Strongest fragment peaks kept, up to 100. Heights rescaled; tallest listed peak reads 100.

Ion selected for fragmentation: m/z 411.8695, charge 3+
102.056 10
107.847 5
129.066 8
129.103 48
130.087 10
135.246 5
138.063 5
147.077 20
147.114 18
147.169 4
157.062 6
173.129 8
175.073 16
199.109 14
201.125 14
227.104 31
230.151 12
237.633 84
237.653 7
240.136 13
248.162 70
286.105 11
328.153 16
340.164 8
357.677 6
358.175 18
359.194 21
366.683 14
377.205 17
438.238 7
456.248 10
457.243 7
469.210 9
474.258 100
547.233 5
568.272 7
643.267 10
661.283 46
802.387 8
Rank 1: SSEKDGGVPETK - confident, 99%
Monoisotopic mass: 1232.5885 Da | Error: -1.4 ppm | Neutral mass: 1232.587 Da
Identified fragments: [(147.114, "y1"), (248.162, "y2"), (377.205, "y3"), (474.258, "y4"), (237.633, "y4++"), (175.073, "b2"), (661.283, "b7"), (129.103, "y1-H2O"), (130.087, "y1-NH3"), (230.151, "y2-H2O"), (359.194, "y3-H2O"), (456.248, "y4-H2O"), (157.062, "b2-H2O"), (286.105, "b3-H2O"), (643.267, "b7-H2O"), (147.077, "a2"), (199.109, "internal PE-CO"), (227.104, "internal PE"), (328.153, "internal PET"), (358.175, "internal KDGG"), (102.056, "immonium E")]

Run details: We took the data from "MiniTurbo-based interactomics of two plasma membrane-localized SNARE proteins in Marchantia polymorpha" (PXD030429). Sampled organism(s): Marchantia polymorpha. The study sets up miniTurbo-based proximity biotin labelling in the liverwort Marchantia polymorpha, using the plasma membrane SNARE proteins MpSYP12A and MpSYP13B as baits. Streptavidin pulldowns are compared with a Myc co-immunoprecipitation approach to identify candidate interactors of each SNARE. Streptavidin or Myc-Trap pulldown, on-bead trypsin digestion, stage-tip desalting; nanoLC C18 (EASY-nLC) coupled to Q Exactive (Plus), DDA Top10/Top15 HCD. Cleaved with trypsin. The peptide ions were fragmented by HCD; the mass spectrometer was Q Exactive.